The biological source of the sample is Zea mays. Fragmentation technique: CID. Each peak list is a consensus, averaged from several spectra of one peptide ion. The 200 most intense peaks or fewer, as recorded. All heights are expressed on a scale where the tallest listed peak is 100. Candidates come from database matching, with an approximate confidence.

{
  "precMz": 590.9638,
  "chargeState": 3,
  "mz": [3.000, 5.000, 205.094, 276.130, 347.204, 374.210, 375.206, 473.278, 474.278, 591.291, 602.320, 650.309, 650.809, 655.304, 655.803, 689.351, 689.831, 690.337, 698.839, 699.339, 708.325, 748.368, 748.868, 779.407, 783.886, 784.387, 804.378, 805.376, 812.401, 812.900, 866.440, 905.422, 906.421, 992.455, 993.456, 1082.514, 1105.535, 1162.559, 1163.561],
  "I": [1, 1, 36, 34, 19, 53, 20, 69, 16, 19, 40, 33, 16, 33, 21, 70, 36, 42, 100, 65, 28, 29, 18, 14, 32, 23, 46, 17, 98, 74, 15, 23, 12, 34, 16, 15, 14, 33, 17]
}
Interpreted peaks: 374.210 [y3]; 473.278 [y4]; 602.320 [y5]; 689.351 [y6]; 804.378 [y7]; 905.422 [y8]; 992.455 [y9]; 1105.535 [y10]; 1162.559 [y11]; 650.309 [y12++]; 698.839 [y13++]; 748.368 [y14++]; 783.886 [y15++]; 812.401 [y16++]; 205.094 [b2]; 276.130 [b3]; 779.407 [b8]; 866.440 [b9]; 1082.514 [b11]; 689.831 [y13-H2O++]; 474.278 [y4 13C]; 650.809 [y12++ 13C]; 690.337 [y13-H2O++ 13C]; 699.339 [y13++ 13C]; 748.868 [y14++ 13C]; 784.387 [y15++ 13C]; 805.376 [y7 13C]; 812.900 [y16++ 13C]; 906.421 [y8 13C]; 993.456 [y9 13C]; 1163.561 [y11 13C]
Best candidate: FGAVPHGLSTDSEVAQR
Confidence: very strong, 99%
Elemental formula: C76H119N23O26
Calculated mass: 1769.8697 Da
Residues the ladder does not order: A15-R17